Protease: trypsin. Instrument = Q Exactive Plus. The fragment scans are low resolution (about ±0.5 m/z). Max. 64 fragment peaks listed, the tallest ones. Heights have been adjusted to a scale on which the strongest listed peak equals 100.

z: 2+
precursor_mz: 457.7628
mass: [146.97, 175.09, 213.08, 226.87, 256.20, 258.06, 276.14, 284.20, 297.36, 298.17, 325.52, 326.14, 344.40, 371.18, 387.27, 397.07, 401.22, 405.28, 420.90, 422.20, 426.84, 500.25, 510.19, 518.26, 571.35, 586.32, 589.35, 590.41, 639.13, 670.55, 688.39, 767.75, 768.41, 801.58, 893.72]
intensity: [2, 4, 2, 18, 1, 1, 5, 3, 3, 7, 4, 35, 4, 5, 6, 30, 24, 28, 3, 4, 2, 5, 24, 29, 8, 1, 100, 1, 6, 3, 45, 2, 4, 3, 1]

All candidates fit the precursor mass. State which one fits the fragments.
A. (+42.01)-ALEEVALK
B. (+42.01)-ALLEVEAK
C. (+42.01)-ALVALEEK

(+42.01)-ALVALEEK (C).

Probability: 0.90
Fragment assignments: 276.14 y2 | 298.17 a3 | 326.14 b3 | 387.27 y3-H2O | 397.07 b4 | 401.22 y7^2+ | 405.28 y3 | 500.25 y4-H2O | 510.19 b5 | 518.26 y4 | 571.35 y5-H2O | 589.35 y5 | 590.41 y5 iso1 | 688.39 y6 | 768.41 b7 | 801.58 y7